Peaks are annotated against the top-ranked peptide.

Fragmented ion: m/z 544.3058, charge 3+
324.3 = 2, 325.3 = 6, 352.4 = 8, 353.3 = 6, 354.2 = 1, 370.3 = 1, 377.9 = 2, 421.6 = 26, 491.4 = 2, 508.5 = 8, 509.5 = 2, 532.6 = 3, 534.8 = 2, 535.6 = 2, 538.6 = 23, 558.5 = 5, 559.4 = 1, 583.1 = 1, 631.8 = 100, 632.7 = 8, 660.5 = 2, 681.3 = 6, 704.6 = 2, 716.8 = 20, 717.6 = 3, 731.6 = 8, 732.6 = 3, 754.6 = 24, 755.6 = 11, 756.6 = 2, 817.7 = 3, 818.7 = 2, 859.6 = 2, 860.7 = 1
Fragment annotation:
m/z 421.6: y12+++
m/z 538.6: prec-H2O+++
m/z 558.5: y5
m/z 559.4: y5 isotope
m/z 631.8: y12++
m/z 681.3: y13++
m/z 716.8: y14++
m/z 754.6: y7
m/z 755.6: y7 isotope
Call: QAAVPPNAKPVPSQAR (confidence 0.90)
Modified residues: none; Formula: C71H119N23O21; Theoretical neutral mass: 1629.8951 Da; Mass error: +0.3 ppm; Backbone bonds with an ion: 5 of 15; Observed mass: 1629.896 Da; Residues whose order the peaks leave open: Q1-A2, P5-K9, P10-V11, P12-R16

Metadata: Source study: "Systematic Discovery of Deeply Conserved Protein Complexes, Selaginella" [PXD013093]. The origin of the sample is Selaginella moellendorffii. Proteolysis was carried out with trypsin. These spectra were measured on Orbitrap Fusion Lumos. Low-resolution MS/MS; allow 0.5 m/z on fragment masses.